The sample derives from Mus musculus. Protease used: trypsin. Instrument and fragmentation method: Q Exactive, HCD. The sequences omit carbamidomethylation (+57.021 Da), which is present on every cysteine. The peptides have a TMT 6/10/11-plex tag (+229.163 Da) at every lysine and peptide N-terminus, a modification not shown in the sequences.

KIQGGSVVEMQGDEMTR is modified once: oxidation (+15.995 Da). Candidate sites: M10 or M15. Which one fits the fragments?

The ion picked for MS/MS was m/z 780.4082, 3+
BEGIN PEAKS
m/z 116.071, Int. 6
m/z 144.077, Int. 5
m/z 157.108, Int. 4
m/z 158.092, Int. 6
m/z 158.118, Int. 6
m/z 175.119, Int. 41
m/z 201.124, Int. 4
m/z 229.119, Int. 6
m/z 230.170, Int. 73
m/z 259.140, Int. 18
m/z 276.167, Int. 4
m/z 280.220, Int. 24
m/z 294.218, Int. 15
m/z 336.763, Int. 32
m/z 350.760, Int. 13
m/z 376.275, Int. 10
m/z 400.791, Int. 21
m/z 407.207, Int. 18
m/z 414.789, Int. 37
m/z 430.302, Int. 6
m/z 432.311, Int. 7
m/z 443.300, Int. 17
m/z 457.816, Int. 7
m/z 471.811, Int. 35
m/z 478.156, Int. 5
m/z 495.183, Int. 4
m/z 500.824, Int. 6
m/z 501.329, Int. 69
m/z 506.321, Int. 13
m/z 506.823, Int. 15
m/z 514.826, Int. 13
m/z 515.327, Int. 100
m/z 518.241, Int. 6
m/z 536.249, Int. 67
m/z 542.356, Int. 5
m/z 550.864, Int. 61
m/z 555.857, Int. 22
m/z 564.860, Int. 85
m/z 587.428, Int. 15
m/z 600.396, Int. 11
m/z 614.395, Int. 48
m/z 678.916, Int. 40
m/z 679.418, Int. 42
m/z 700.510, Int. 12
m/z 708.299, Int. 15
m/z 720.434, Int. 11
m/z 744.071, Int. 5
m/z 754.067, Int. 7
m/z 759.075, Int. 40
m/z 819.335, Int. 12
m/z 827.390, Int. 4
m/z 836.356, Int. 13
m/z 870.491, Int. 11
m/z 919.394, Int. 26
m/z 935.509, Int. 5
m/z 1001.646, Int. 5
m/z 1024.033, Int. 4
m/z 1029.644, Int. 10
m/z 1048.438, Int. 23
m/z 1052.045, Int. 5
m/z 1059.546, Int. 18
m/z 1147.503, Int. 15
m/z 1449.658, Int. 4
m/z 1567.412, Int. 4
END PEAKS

The modified residue is M10: KIQGGSVVEM[+15.9949]QGDEMTR. The signal assigned to y3 at 407.207, y4 at 536.249 and y6 at 708.299 is compatible with M10 and not with M15.

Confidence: 99%
Peaks accounted for:
175.12  y1
276.17  y2
407.21  y3
536.25  y4
708.30  y6
836.36  y7
587.43  b1
294.22  b1++
700.51  b2
350.76  b2++
414.79  b3++
443.30  b4++
471.81  b5++
1029.64  b6
515.33  b6++
564.86  b7++
614.40  b8++
678.92  b9++
157.11  y1-H2O
158.09  y1-NH3
259.14  y2-NH3
518.24  y4-H2O
819.34  y7-NH3
919.39  y8-CH4SO
1048.44  y9-CH4SO
1147.50  y10-CH4SO
506.32  b6-H2O++
555.86  b7-H2O++
1001.65  a6
759.08  precursor-CH4SO+++
201.12  internal VE-CO
229.12  internal VE
230.17  whole tag
506.82  b6-H2O++ iso1
679.42  b9++ iso1